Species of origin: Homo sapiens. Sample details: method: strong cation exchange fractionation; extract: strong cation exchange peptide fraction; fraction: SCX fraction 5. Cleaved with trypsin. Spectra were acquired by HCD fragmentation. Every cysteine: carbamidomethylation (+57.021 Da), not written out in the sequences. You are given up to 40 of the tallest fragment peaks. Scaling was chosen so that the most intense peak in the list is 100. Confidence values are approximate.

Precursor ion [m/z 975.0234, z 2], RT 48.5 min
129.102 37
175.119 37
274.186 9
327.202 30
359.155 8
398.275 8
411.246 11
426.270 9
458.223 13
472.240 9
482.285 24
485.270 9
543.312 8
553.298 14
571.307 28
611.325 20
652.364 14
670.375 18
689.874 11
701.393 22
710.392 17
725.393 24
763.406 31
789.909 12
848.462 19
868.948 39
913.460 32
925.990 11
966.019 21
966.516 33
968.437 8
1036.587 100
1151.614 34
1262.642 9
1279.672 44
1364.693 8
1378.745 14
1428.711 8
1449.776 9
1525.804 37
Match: VLGTEAVQDPTKVEAHVR
Posterior probability: 0.99
Could also be: none close
Modified residues: none | Explained intensity: 74% | Backbone bonds with an ion: 13 of 17 | From protein: U4/U6 small nuclear ribonucleoprotein Prp3 (PRPF3, O43395) | Residues: 484-501
Labelled peaks: 1036.587 y9 | 1279.672 y11 | 868.948 y16^2 | 175.119 y1 | 1151.614 y10 | 966.516 prec-17^2 | 913.460 b9 | 327.202 internal-PTK | 571.307 b6 | 725.393 y13^2 | 482.285 y4 | 966.019 prec-18^2 | 611.325 y5 | 670.375 b7 | 710.392 y6 | 652.364 b7-18 | 553.298 b6-18 | 1378.745 y12 | 789.909 y14^2 | 411.246 y3 | 689.874 y12^2 | 1262.642 y11-17 | 1449.776 y13 | 426.270 internal-PTKV | 274.186 y2 | 359.155 internal-GTEA | 543.312 a6